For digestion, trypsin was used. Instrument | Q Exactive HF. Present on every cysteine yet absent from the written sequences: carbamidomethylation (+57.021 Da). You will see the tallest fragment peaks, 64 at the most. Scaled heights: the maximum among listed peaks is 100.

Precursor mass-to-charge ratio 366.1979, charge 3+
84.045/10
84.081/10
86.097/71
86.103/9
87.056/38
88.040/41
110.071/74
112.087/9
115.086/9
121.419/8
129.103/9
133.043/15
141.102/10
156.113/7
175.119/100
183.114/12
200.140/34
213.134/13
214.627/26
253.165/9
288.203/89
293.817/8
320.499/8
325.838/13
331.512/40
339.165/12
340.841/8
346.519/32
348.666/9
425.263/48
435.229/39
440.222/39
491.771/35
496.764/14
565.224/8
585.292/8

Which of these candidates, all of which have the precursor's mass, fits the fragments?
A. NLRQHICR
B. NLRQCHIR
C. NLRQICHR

Answer: B
The counts of b and y ions that match are 4 for A, 7 for B and 4 for C.

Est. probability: 99%
Marked peaks: 175.119: y1 | 288.203: y2 | 425.263: y3 | 213.134: y3^2+ | 585.292: y4 | 435.229: y6^2+ | 491.771: y7^2+ | 348.666: y5-NH3^2+ | 87.056: a1 | 200.140: a2 | 84.045: imm. Q-NH3 | 86.097: imm. L/I | 110.071: imm. H | 112.087: imm. R-NH3 | 133.043: imm. C(cam)